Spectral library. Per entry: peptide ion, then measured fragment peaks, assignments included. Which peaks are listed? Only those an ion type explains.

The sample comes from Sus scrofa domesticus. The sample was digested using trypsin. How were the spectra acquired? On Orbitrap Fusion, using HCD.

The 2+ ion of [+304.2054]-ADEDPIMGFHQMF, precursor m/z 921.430
110.071 764 H immonium
166.086 110 y1
342.156 60 int(GFH)
407.175 81 y3-H2O
470.214 79 int(GFHQ)
491.273 433 b2
562.245 111 y4
620.316 148 b3
717.329 77 b4-H2O
735.342 999 b4
773.366 67 b11^2+
832.395 160 b5
945.477 274 b6
1076.519 96 b7
1133.541 212 b8
1252.611 97 a9
1280.608 186 b9
Conf.: firm, 99%

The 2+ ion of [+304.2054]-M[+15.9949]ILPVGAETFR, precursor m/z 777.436
158.094 76 y1-NH3
175.119 375 y1
254.150 82 int(PVG)
305.162 74 y2-NH3
322.188 72 y2
325.188 80 int(PVGA)
423.236 212 y3
452.244 494 b1
454.231 109 int(PVGAE)
537.343 77 a2
565.329 190 b2
614.414 240 b3-CH4SO
678.414 144 b3
680.333 132 y6
745.437 388 p-CH4SO^2+
779.404 68 y7
859.436 157 y8-NH3
876.459 999 y8
989.543 379 y9
1102.626 363 y10
Conf.: firm, 99%

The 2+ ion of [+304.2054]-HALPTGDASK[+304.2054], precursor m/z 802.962
110.072 153 H immonium
414.274 341 a1
442.266 981 b1
451.315 360 y1
485.311 186 a2
513.303 999 b2
538.348 195 y2
598.400 198 a3
609.384 392 y3
626.390 704 b3
781.437 115 y5
979.530 689 y7
996.540 157 b7
1092.617 143 y8
Conf.: firm, 99%